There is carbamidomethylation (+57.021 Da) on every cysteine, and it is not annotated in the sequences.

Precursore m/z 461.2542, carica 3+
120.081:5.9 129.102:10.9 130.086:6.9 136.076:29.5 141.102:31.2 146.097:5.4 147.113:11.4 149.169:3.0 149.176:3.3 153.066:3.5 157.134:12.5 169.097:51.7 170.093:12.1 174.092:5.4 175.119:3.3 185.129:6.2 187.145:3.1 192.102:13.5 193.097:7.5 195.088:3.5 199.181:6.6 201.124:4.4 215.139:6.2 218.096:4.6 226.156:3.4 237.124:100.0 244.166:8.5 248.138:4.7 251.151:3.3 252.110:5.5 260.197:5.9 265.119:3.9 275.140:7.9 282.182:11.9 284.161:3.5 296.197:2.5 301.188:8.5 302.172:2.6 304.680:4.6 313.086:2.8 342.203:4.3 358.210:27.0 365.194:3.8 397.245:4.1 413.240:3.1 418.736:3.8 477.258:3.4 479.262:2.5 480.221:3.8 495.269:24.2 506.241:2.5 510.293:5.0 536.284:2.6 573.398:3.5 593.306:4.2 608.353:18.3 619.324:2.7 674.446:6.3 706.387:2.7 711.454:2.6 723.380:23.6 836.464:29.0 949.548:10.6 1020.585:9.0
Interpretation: TYPAILDIHGGPK [99%]
Backbone bonds with an ion: 11 of 12
Taxon: Fusobacterium nucleatum
Peak identities:
- a2, 237.124
- internal PA, 169.097
- internal PA-CO, 141.102
- Y immonium, 136.076
- y8, 836.464
- y4, 358.210
- y5, 495.269
- y7, 723.380
- y6, 608.353
- internal AI-CO, 157.134
- internal PAI, 282.182
- y1, 147.113
- y1-H2O, 129.102
- y9, 949.548
- y10, 1020.585
- y3, 301.188
- y2, 244.166
- y1-NH3, 130.086
- internal AI, 185.129
- internal HGG, 252.110
- internal PAILD, 510.293
- y5^2, 248.138
- y6^2, 304.680
- internal ILD, 342.203
- b2, 265.119
- internal IHGG, 365.194
- y8^2, 418.736
- y3-NH3, 284.161
- internal HG, 195.088
- y2-H2O, 226.156
- internal IH, 251.151
- internal AILD, 413.240
- internal LDIH, 479.262

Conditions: Taxon: Fusobacterium nucleatum subsp. nucleatum ATCC 23726. Experimental condition: strain: ATCC 23726; material: cells; genome: NZ_CP028109.1. Enzyme: trypsin. Recorded with HCD fragmentation (instrument: Orbitrap Fusion).